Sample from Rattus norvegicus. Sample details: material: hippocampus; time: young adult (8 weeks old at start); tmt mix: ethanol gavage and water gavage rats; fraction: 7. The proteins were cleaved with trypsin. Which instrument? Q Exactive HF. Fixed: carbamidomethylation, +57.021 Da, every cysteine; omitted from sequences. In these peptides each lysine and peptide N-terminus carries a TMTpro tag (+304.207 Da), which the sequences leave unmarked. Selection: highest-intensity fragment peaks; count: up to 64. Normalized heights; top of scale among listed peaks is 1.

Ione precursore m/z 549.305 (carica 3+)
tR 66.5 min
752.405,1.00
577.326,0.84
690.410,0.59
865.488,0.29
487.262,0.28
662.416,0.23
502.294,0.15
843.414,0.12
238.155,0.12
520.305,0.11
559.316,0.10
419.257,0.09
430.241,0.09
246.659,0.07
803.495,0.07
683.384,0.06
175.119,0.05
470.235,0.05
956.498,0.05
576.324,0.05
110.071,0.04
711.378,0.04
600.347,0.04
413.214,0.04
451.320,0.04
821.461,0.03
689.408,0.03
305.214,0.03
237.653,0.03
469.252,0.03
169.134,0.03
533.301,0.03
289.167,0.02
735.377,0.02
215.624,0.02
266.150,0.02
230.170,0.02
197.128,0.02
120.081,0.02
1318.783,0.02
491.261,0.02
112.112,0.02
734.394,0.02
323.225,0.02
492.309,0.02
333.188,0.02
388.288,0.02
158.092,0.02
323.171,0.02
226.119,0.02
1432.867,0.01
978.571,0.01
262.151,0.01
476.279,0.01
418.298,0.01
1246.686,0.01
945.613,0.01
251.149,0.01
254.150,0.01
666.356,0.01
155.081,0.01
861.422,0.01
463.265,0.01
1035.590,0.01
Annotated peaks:
| m/z | ion |
|---|---|
| 175.119 | y1 +R |
| 262.151 | y2 +S |
| 333.188 | y3 +A |
| 430.241 | y4 +P |
| 215.624 | y4++ |
| 487.262 | y5 +G |
| 600.347 | y6 +I |
| 683.384 | y7 +T(-18.01) |
| 843.414 | y8 +C |
| 956.498 | y9 +I |
| 419.257 | b1 +N |
| 520.305 | b2 +T |
| 577.326 | b3 +G |
| 690.410 | b4 +I |
| 803.495 | b5 +I |
| 158.092 | y1-NH3 |
| 413.214 | y4-NH3 |
| 469.252 | y5-H2O |
| 470.235 | y5-NH3 |
| 666.356 | y7-NH3 |
| 502.294 | b2-H2O |
| 559.316 | b3-H2O |
| 492.309 | a2 |
| 662.416 | a4 |
| 155.081 | internal GP |
| 169.134 | internal T(-18.01)I-CO |
| 197.128 | internal T(-18.01)I |
| 226.119 | internal GPA |
| 254.150 | internal T(-18.01)IG |
| 305.214 | whole tag |
Peptide call: NTGIICT(-18.01)IGPASR
Certainty: 0.90
Modified residues: dehydration on T7 | Formula: C64[13C]7H121N19[15N]2O21S | Intensity explained: 60% | Backbone bonds with an ion: 12 of 12 | Observed mass: 1644.893 Da